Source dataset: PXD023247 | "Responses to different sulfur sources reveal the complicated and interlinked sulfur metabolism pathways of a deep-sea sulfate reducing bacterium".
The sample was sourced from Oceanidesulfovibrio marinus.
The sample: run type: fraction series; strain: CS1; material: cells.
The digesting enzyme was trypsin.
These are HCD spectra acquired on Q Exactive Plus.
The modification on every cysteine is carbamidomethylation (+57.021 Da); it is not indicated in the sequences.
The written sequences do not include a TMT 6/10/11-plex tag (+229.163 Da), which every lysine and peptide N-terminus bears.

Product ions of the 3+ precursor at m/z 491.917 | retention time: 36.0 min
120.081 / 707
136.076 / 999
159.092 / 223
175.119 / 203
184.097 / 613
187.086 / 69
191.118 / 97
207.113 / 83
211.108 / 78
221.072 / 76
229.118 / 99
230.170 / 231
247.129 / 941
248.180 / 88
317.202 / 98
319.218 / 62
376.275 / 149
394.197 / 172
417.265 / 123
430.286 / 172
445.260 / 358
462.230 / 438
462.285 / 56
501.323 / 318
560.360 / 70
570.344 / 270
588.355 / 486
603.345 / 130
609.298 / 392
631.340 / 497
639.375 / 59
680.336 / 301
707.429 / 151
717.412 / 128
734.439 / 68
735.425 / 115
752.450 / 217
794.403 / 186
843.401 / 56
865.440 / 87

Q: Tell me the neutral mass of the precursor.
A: 1472.729 Da, obtained as 3 × (m/z − 1.00728).

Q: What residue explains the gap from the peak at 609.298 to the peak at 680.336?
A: The difference is 71.038, which corresponds to alanine (A), residue mass 71.037.

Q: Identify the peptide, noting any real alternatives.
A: SGAWYAFGTER [0.99]

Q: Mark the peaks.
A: 120.081 (F immonium), 136.076 (Y immonium), 159.092 (W immonium), 175.119 (y1), 230.170 (cleaved tag), 317.202 (b1), 417.265 (a3), 445.260 (b3), 462.230 (y4), 603.345 (a4), 609.298 (y5), 631.340 (b4), 680.336 (y6), 794.403 (b5), 843.401 (y7), 865.440 (b6)